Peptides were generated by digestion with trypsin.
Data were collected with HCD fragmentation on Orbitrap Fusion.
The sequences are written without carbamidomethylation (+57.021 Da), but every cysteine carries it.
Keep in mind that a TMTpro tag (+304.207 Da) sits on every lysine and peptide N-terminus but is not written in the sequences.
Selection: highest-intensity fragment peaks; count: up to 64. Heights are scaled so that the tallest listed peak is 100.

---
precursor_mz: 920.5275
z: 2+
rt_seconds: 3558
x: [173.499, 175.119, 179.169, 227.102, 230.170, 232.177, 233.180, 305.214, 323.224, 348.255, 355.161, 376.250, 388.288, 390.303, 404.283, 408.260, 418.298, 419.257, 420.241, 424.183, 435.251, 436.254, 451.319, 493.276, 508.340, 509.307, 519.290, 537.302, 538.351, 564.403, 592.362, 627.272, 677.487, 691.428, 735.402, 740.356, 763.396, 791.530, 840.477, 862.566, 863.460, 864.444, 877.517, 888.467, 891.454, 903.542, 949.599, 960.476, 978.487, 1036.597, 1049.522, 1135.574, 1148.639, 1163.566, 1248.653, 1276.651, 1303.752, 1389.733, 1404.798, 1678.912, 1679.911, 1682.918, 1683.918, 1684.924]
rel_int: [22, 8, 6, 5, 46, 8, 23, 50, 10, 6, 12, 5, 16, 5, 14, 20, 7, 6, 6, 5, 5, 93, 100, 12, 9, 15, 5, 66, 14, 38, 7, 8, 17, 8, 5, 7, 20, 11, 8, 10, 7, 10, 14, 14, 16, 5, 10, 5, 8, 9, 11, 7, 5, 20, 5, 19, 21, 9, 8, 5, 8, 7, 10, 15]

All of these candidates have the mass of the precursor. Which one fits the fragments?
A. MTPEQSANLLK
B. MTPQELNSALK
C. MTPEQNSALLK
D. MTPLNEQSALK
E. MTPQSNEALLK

Pick A, MTPEQSANLLK. The number of matched b and y ions is 17 for A, 10 for B, 13 for C, 8 for D and 10 for E.

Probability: 0.99
Assignments: {"y1 +K": 451.319, "y2 +L": 564.403, "y3 +L": 677.487, "y4 +N": 791.530, "y5 +A": 862.566, "y6 +S": 949.599, "y9 +PEQ": 1303.752, "y10 +T": 1404.798, "b1 +M": 436.254, "b2 +T": 537.302, "b4 +PE": 763.396, "b5 +Q": 891.454, "b6 +S": 978.487, "b7 +A": 1049.522, "b8 +N": 1163.566, "b9 +L": 1276.651, "b10 +L": 1389.733, "b2-H2O": 519.290, "b6-H2O": 960.476, "a1": 408.260, "a2": 509.307, "a4": 735.402, "a5": 863.460, "a8": 1135.574, "a9": 1248.653, "internal PE": 227.102, "internal PEQ": 355.161, "internal PEQSAN": 627.272, "cleaved tag": 305.214}